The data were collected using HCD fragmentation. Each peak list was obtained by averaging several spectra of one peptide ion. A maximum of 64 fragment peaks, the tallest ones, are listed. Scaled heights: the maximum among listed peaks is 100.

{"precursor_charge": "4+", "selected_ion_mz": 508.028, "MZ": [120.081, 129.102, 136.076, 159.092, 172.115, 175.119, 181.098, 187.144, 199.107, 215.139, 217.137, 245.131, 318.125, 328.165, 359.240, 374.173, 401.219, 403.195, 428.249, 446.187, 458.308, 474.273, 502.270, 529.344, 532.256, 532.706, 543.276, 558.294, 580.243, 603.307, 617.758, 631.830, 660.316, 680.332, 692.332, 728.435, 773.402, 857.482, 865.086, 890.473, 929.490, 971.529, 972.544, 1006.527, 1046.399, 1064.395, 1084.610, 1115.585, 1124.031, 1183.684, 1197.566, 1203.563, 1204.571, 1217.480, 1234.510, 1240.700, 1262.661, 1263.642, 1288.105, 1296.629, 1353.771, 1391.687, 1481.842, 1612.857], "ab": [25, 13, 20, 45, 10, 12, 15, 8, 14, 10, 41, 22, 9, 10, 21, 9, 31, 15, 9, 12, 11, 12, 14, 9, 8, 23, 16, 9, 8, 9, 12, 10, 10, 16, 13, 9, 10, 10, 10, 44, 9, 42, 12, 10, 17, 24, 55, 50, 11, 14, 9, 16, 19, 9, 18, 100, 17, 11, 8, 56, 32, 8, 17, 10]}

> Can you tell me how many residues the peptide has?
18 residues.

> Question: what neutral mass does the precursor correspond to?
Applying (m/z − 1.00728) × 4 yields 2028.083 Da.

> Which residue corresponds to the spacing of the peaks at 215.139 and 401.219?
The peaks are 186.080 apart, matching tryptophan (W) with residue mass 186.079.

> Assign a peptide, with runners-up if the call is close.
TLWM[Oxidation]QLGVINEQAAVLAR 0.98

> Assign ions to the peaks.
175.119 = y1; 359.240 = y3; 458.308 = y4; 529.344 = y5; 728.435 = y7; 857.482 = y8; 971.529 = y9; 1084.610 = y10; 1183.684 = y11; 1240.700 = y12; 1353.771 = y13; 1481.842 = y14; 215.139 = b2; 401.219 = b3; 187.144 = a2; 159.092 = immonium W; 972.544 = y9 isotope